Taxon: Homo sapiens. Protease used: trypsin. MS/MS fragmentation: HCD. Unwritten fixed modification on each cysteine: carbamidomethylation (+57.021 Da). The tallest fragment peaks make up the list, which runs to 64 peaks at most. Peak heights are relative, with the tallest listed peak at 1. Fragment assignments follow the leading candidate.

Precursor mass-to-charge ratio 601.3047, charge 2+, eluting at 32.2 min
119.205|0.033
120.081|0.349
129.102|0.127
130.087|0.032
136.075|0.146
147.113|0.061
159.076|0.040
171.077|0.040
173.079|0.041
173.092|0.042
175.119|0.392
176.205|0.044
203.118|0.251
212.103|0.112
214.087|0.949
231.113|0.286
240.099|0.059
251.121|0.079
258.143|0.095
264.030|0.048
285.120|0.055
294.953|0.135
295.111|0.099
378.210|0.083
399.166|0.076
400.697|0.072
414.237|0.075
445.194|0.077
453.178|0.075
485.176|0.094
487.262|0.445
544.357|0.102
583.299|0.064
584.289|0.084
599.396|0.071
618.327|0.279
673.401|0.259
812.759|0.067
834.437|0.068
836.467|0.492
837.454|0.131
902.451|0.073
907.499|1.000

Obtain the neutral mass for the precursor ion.
From (m/z − 1.00728) × 2 we get 1200.595 Da.

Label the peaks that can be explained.
y1 175.119; y4 544.357; y5 673.401; y6 836.467; y7 907.499; b2 295.111; b2-CH4SO 231.113; imm F 120.081; imm Y 136.075

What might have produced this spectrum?
1) FM(+15.99)AYEQIKR (0.99)

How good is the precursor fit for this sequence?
-1.1 ppm, based on a calculated m/z of 601.3053.

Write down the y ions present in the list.
y1, y4, y5, y6 and y7.

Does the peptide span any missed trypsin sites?
No cut occurred after K8, so the count is 1.

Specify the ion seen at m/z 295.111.
m/z 295.111 is identified as b2, representing the first 2 residues (FM), charge 1+.